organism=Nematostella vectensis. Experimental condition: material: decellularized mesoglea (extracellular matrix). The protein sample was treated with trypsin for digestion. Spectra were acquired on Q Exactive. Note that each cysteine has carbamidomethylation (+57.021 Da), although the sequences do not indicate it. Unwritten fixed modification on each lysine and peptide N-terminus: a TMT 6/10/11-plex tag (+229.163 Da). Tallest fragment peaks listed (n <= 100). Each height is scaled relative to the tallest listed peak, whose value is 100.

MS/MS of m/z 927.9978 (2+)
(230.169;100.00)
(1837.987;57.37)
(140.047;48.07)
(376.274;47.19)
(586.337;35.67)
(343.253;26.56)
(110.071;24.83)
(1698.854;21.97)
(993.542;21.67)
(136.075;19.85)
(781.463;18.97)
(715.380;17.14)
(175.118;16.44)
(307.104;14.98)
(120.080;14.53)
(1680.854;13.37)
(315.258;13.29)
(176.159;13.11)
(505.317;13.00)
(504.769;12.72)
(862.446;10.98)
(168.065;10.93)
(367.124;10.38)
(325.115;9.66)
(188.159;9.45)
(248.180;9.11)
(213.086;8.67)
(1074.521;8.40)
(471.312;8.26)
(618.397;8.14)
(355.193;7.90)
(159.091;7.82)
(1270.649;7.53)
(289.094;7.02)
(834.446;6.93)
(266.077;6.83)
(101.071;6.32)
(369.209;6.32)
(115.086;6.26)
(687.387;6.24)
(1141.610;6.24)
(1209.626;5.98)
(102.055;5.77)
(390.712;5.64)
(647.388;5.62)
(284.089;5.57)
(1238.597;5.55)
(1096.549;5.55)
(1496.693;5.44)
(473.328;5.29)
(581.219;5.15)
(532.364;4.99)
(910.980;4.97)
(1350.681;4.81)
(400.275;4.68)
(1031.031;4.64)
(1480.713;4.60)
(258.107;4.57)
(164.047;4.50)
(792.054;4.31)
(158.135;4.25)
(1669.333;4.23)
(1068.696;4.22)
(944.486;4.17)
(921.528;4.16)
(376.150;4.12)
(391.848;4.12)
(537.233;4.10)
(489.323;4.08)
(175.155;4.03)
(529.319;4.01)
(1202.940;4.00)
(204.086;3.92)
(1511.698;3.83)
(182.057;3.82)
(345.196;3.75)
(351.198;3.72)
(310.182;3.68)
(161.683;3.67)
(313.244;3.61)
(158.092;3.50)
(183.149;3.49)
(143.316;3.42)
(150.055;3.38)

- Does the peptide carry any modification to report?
  Nope.

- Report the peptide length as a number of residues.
  11 residues in total.

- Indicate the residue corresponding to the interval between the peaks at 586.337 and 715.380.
  For a gap of 129.043, the match is glutamate (E), with residue mass 129.043.

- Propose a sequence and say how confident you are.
  LQDEFPDYLEK - 0.99

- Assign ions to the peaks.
  101.071: immonium Q, 102.055: immonium E, 120.080: immonium F, 136.075: immonium Y, 230.169: whole tag, 315.258: a(1)+, 343.253: b(1)+, 376.150: internal PDY, 376.274: y(1)+, 471.312: b(2)+, 505.317: y(2)+, 586.337: b(3)+, 618.397: y(3)+, 687.387: a(4)+, 715.380: b(4)+, 781.463: y(4)+, 862.446: b(5)+, 993.542: y(6)+, 1074.521: b(7)+, 1350.681: b(9)+

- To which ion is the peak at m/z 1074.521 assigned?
  Peak m/z 1074.521 -> b(7)+: the first 7 residues (LQDEFPD), charge 1+.